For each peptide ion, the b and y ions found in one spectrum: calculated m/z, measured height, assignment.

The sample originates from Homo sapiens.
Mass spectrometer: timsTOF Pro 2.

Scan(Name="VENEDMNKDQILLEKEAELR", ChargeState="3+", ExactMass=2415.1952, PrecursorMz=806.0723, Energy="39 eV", ms2=[(229.118, 57, "b2"), (288.203, 38, "y2"), (373.214, 100, "y6++"), (472.204, 20, "b4"), (488.283, 47, "y4"), (494.277, 74, "y8++"), (587.231, 55, "b5"), (602.251, 54, "b10++"), (617.325, 57, "y5"), (658.793, 33, "b11++"), (671.390, 64, "y11++"), (715.335, 84, "b12++"), (718.271, 78, "b6"), (728.904, 59, "y12++"), (745.420, 46, "y6"), (771.877, 73, "b13++"), (792.951, 62, "y13++"), (832.314, 54, "b7"), (849.973, 68, "y14++"), (874.463, 67, "y7"), (915.493, 51, "y15++"), (964.967, 73, "b16++"), (973.007, 9, "y16++"), (987.547, 34, "y8"), (1037.528, 41, "y17++"), (1065.007, 47, "b18++"), (1075.436, 41, "b9"), (1094.549, 76, "y18++"), (1100.631, 43, "y9"), (1159.071, 32, "y19++"), (1203.495, 19, "b10"), (1213.715, 50, "y10"), (1316.579, 44, "b11"), (1429.663, 26, "b12"), (1456.801, 42, "y12"), (1671.789, 21, "b14")])

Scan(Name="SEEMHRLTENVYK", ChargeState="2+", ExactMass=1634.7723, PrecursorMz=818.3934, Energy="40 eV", ms2=[(310.176, 80, "y2"), (523.287, 57, "y4"), (614.224, 100, "b5"), (652.330, 70, "y5"), (753.378, 37, "y6"), (770.325, 15, "b6"), (883.409, 33, "b7"), (984.457, 34, "b8"), (1113.499, 35, "b9"), (1326.611, 64, "b11")])

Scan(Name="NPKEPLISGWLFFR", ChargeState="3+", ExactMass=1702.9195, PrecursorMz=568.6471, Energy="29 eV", ms2=[(322.187, 56, "y2"), (340.198, 72, "b3"), (469.241, 55, "b4"), (469.256, 80, "y3"), (566.293, 39, "b5"), (582.340, 100, "y4"), (679.377, 86, "b6"), (768.419, 48, "y5"), (792.461, 68, "b7"), (825.441, 66, "y6"), (879.493, 47, "b8"), (912.473, 49, "y7"), (936.515, 67, "b9"), (1025.557, 62, "y8"), (1122.594, 76, "b10")])

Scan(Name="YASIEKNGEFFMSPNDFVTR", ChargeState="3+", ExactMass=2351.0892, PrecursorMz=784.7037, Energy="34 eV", ms2=[(235.108, 12, "b2"), (375.235, 38, "y3"), (424.717, 35, "y7++"), (468.233, 58, "y8++"), (496.738, 46, "b9++"), (522.303, 40, "y4"), (533.753, 51, "y9++"), (564.266, 22, "b5"), (570.272, 29, "b10++"), (607.287, 52, "y10++"), (637.330, 50, "y5"), (643.806, 100, "b11++"), (680.821, 59, "y11++"), (692.361, 13, "b6"), (709.326, 7, "b12++"), (751.373, 13, "y6"), (752.842, 29, "b13++"), (806.404, 29, "b7"), (848.426, 69, "y7"), (863.426, 31, "b8"), (935.458, 82, "y8"), (959.444, 31, "y16++"), (992.468, 42, "b9"), (1015.986, 34, "y17++"), (1059.502, 27, "y18++"), (1066.499, 32, "y9"), (1095.020, 36, "y19++"), (1139.537, 25, "b10"), (1213.567, 24, "y10"), (1286.605, 39, "b11"), (1360.635, 34, "y11"), (1417.646, 27, "b12"), (1489.678, 9, "y12"), (1504.678, 27, "b13")])

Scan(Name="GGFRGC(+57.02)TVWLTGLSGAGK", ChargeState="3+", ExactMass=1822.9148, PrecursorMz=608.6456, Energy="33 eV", ms2=[(332.193, 9, "y4"), (532.309, 24, "y6"), (567.779, 41, "b10++"), (589.330, 62, "y7"), (618.303, 37, "b11++"), (635.272, 54, "b6"), (690.378, 100, "y8"), (736.320, 30, "b7"), (803.462, 44, "y9"), (835.388, 29, "b8"), (989.541, 19, "y10"), (1021.467, 5, "b9"), (1134.551, 22, "b10")])

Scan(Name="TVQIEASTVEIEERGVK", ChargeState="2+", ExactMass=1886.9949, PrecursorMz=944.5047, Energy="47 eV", ms2=[(329.182, 100, "b3"), (442.266, 81, "b4"), (571.309, 76, "b5"), (588.346, 85, "y5"), (642.346, 66, "b6"), (717.389, 65, "y6"), (830.473, 61, "y7"), (959.516, 73, "y8"), (1058.584, 79, "y9"), (1159.632, 37, "y10"), (1246.664, 14, "y11"), (1300.663, 64, "b12"), (1446.743, 51, "y13"), (1559.828, 46, "y14")])

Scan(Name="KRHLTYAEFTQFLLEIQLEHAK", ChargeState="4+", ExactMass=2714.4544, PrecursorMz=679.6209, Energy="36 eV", ms2=[(355.209, 44, "y3"), (422.262, 41, "b3"), (435.751, 61, "b7++"), (484.251, 33, "y4"), (484.264, 42, "y8++"), (500.272, 47, "b8++"), (535.346, 34, "b4"), (540.806, 56, "y9++"), (573.806, 41, "b9++"), (597.336, 25, "y5"), (597.348, 23, "y10++"), (636.394, 16, "b5"), (688.359, 100, "b11++"), (725.394, 27, "y6"), (761.894, 83, "b12++"), (785.435, 38, "y13++"), (799.457, 50, "b6"), (818.436, 60, "b13++"), (838.478, 63, "y7"), (874.978, 57, "b14++"), (923.491, 29, "y15++"), (939.499, 37, "b15++"), (959.009, 27, "y16++"), (967.521, 36, "y8"), (1060.070, 43, "b17++"), (1080.605, 44, "y9"), (1146.605, 36, "b9"), (1193.689, 5, "y10")])

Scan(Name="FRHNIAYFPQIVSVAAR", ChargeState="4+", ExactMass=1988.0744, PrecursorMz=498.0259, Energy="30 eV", ms2=[(317.193, 54, "y3"), (334.685, 75, "b5++"), (370.204, 54, "b6++"), (416.262, 58, "y4"), (441.236, 46, "b3"), (451.735, 62, "b7++"), (503.294, 100, "y5"), (525.269, 48, "b8++"), (555.279, 54, "b4"), (573.796, 60, "b9++"), (602.362, 76, "y6"), (637.825, 47, "b10++"), (668.363, 62, "b5"), (694.367, 60, "b11++"), (715.446, 33, "y7"), (739.400, 15, "b6"), (843.505, 43, "y8"), (902.463, 44, "b7"), (940.557, 33, "y9"), (1049.532, 38, "b8")])